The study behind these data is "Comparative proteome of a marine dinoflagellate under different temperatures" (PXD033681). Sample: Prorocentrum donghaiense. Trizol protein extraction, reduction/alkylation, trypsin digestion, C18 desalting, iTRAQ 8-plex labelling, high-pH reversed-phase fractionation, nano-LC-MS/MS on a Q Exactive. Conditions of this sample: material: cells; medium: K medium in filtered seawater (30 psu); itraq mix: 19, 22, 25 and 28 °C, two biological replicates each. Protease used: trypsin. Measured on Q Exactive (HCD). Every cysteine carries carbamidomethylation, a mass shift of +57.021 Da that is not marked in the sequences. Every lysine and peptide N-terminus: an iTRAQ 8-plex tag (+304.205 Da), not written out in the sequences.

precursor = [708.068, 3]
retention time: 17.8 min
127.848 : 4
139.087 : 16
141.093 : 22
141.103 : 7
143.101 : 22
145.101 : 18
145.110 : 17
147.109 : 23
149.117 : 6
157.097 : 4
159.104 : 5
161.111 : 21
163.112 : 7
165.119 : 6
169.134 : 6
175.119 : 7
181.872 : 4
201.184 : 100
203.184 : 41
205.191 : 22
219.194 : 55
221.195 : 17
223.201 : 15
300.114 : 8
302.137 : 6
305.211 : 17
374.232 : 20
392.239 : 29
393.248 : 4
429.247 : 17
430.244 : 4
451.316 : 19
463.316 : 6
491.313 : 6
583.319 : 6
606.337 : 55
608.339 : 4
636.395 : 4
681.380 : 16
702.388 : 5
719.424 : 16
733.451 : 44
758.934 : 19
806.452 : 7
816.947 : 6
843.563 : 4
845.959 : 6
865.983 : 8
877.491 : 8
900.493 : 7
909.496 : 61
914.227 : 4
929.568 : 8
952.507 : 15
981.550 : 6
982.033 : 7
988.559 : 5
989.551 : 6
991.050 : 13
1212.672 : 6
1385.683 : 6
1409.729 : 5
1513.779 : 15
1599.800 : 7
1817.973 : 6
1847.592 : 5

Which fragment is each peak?
b3	606.337
y4	733.451
b1	392.239
y1	451.316
y11^2	758.934
whole tag	305.211
b4	719.424
y6	929.568
y13^2	865.983
b6	877.491
b5	806.452
b2	491.313
a2	463.316
y10^2	702.388
y3	636.395

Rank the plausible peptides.
SVDISACRPVPGQK
Confidence: confident